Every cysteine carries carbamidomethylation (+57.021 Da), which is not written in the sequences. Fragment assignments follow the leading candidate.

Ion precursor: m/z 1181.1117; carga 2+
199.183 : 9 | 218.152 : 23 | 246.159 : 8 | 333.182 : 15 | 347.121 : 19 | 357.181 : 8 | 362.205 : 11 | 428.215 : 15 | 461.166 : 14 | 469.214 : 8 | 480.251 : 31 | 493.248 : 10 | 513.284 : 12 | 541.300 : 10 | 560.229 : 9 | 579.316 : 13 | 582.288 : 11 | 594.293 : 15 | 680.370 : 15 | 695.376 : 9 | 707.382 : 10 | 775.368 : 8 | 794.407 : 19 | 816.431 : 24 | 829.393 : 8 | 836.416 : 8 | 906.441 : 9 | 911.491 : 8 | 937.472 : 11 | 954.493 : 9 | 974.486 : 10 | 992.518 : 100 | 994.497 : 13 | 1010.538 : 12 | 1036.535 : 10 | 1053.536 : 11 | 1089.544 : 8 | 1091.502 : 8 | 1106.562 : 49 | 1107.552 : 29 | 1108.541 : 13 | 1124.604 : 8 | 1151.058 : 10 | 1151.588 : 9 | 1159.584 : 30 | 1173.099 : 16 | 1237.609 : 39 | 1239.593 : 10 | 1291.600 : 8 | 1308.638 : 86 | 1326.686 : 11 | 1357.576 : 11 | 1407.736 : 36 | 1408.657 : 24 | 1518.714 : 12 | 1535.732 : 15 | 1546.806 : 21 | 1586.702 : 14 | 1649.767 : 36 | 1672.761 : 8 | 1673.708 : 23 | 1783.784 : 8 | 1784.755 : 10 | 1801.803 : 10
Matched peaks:
m/z 218.15: y2+ +AK
m/z 333.18: y3+ +D
m/z 480.25: y4+ +F
m/z 579.32: y5+ +V
m/z 680.37: y6+ +T
m/z 794.41: y7+ +N
m/z 541.30: b6+
m/z 911.49: b9+ +KNQ
m/z 937.47: y17-H2O++
m/z 199.18: a2+
What it could be:
  LIGDAAKNQVAM[Oxidation]NPQNTVFDAK | 90%
Elemental formula: C101H165N29O34S | Theoretical neutral mass: 2360.1794 Da | Share of listed intensity explained: 14% | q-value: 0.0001 | Protein match: Heat shock 70 kDa protein 1-like (HSPA1L, P34931) | Location: 52-73 | Stretches of unproven order: L1-A6, K7-Q9, V10-Q15, A21-K22

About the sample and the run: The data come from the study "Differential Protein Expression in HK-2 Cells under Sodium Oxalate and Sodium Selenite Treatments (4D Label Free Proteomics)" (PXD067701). The analysed material came from Homo sapiens. Sample conditions: strain: HK-2; material: cells. The protease here was trypsin. Recorded with HCD fragmentation (instrument: Q Exactive).